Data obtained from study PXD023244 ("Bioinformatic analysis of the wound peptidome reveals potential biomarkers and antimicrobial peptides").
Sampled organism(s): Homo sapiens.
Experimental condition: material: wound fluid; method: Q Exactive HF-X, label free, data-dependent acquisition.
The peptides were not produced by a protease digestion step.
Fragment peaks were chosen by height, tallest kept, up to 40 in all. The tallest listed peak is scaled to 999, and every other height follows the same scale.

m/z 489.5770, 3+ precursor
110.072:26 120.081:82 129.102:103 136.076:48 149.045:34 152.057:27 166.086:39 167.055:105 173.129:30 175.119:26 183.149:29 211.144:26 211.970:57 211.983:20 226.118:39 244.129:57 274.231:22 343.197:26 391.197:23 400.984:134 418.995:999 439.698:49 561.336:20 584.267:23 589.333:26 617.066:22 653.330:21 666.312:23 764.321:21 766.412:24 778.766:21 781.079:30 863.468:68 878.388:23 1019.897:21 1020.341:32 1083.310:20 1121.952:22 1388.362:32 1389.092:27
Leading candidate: KDVFVPDDKQEF
Assignment confidence: 0.90
Modified residues: none
Formula: C67H99N15O22
Calculated monoisotopic mass: 1465.7089 Da
Precursor error: +0.2 ppm
Matched intensity: 16%
Cleavages seen: 5 of 11
Species: Homo sapiens
Order not fixed by the main ion series: K1-D2, F4-V5, P6-D7, D8-E11
Annotation:
120.081 → immonium F
244.129 → b2
439.698 → y7 2+
226.118 → b2-H2O
166.086 → y1
589.333 → b5
343.197 → b3
666.312 → y5
878.388 → y7
561.336 → a5